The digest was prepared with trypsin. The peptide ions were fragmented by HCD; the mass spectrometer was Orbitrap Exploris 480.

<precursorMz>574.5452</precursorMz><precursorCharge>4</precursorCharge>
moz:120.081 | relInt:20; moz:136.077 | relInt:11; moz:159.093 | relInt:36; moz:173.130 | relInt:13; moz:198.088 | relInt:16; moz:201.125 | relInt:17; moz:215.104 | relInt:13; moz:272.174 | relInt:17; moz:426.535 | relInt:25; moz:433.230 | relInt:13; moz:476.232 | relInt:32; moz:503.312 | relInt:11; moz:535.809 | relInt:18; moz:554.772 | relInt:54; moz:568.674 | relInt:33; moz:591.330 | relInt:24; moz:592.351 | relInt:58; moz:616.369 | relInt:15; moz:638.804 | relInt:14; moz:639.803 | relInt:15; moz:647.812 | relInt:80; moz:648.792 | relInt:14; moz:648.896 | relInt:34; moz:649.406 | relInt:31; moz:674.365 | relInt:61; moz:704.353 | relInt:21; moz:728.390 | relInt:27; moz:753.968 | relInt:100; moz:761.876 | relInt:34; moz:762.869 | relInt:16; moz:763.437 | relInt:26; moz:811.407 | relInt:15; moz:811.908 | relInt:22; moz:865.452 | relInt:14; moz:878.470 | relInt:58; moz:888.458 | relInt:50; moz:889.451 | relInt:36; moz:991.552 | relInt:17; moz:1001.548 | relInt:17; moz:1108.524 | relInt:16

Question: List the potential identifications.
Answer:
* RGFDVVVDIWGADHHGYVPR, 99%

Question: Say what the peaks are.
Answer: imm(F) = 120.081 | imm(Y) = 136.077 | imm(W) = 159.093 | DV internal = 215.104 | y2 = 272.174 | y7^2+ = 433.230 | b4 = 476.232 | y10^2+ = 554.772 | y5 = 591.330 | y11-H2O^2+ = 638.804 | y11^2+ = 647.812 | b6 = 674.365 | y12^2+ = 704.353 | y6 = 728.390 | y13^2+ = 761.876 | y14^2+ = 811.407 | y14^2+ M+1 = 811.908 | y7 = 865.452 | b8 = 888.458 | b9 = 1001.548 | y10 = 1108.524

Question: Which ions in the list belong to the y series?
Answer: y2, y5, y6, y7, y10, y11, y12, y13 and y14.

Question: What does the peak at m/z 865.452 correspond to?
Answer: The ion at m/z 865.452 is y7, corresponding to the last 7 residues (HHGYVPR), charge 1+.

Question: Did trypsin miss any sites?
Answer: Missed cleavages: 1; C-terminal to R1.

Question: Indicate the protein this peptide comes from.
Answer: Arginine--tRNA ligase (argS, A0A4P6HNX3, Solidesulfovibrio carbinolicus), residues 322 to 341.